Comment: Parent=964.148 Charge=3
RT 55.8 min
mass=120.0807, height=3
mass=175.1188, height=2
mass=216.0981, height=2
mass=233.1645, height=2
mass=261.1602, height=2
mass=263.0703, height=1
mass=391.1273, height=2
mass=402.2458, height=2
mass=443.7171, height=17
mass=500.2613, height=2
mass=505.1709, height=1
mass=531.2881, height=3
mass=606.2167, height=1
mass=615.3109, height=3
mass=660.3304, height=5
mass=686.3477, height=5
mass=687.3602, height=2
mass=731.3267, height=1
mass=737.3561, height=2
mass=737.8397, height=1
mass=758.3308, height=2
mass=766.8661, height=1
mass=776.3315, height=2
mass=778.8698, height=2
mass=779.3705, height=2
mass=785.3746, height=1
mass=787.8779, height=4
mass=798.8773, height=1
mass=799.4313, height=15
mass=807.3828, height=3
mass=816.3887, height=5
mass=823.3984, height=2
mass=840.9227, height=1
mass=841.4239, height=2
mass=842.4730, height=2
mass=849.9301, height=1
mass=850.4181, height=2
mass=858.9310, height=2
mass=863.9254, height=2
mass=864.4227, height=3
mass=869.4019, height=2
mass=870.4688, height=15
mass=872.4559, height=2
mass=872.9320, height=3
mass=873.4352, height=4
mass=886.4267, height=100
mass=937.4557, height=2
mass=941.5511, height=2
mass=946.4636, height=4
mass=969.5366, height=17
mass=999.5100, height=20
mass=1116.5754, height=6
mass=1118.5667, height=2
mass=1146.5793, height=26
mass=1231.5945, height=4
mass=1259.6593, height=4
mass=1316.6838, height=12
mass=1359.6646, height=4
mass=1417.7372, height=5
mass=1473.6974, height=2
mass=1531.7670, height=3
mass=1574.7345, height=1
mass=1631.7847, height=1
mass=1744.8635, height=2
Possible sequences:
- TIRDEALAVM(+15.99)DQNTGLFIPEEENLR - 99%
Modifications: oxidation on M10; Chemical formula: C123H200N34O44S; Calculated mass: 2889.4178 Da; Intensity explained: 92%; Bonds covered: 18 of 24; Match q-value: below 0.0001; Protein: Aspartyl/asparaginyl beta-hydroxylase-like (LOC118290937, A0A8D3D792); Location: 871-895; Precursor neutral mass: 2889.422 Da
Peak annotations:
mz,ion
120.08,Imm-F
175.12,y1+
216.10,internal NT
233.16,internal LF-CO
261.16,internal LF
263.07,internal M(+15.99)D
391.13,internal M(+15.99)DQ
402.25,y3+
443.72,y7++
500.26,y8++
505.17,internal M(+15.99)DQN
531.29,y4+
615.31,b5+
660.33,y5+
686.35,b6+
737.36,b13++
778.87,b14-H2O++
779.37,b14-NH3++
787.88,b14++
799.43,b7+
807.38,b15-H2O++
816.39,b15++
842.47,a8+
863.93,b16-H2O++
864.42,b16-NH3++
869.40,y7-NH3+
870.47,b8+
872.93,b16++
873.44,b16++ iso1
886.43,y7+
937.46,b17-H2O++
946.46,b17++
969.54,b9+
999.51,y8+
1116.58,b10+
1146.58,y9+
1231.59,b11+
1259.66,y10+
1316.68,y11+
1359.66,b12+
1417.74,y12+
1473.70,b13+
1531.77,y13+
1574.73,b14+
1631.78,b15+
1744.86,b16+

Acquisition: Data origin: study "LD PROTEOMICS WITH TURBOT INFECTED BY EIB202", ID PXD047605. Derived from Scophthalmus maximus. Conditions of this sample: material: liver lipid droplets; time: 48 hours post-injection; treatment: PBS injection (control). Proteins were proteolysed with trypsin. Instrument and fragmentation method: Q Exactive HF, HCD.